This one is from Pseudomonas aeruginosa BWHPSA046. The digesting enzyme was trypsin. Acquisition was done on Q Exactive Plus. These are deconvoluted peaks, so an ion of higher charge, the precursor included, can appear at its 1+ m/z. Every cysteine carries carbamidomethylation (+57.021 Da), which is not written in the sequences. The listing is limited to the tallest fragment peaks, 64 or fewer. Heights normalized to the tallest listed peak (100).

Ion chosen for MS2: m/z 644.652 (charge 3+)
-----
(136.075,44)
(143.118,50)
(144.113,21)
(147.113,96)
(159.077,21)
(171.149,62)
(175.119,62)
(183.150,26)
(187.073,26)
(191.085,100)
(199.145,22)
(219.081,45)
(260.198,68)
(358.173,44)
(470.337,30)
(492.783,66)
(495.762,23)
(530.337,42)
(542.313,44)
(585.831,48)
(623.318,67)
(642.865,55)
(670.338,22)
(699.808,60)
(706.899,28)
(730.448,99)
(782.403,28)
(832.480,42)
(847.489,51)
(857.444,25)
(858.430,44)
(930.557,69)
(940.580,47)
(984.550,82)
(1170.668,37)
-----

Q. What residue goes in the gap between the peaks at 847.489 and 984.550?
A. The step is 137.061; histidine (H) has residue mass 137.059 and matches it.

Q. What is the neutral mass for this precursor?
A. By the relation M = (m/z − 1.00728) × 3, M is 1930.934 Da.

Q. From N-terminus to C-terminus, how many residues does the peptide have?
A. Length: 17 residues.

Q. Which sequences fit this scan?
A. M(ox)ADDAELSVHETFPILK
How sure: 99%

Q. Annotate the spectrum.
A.
ion	m/z
a2	191.085
y1	147.113
y8	984.550
y2	260.198
parent-CH4SO+++	623.318
y8++	492.783
y7	847.489
y10++	585.831
b2	219.081
y9++	542.313
y10	1170.668
y4	470.337
y12++	706.899
internal-AD	187.073
y15++	857.444
internal-AD-CO	159.077

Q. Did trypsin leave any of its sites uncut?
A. Missed cleavages: none.

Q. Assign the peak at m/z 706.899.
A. That's y12++ at m/z 706.899, in other words the last 12 residues (ELSVHETFPILK), charge 2+.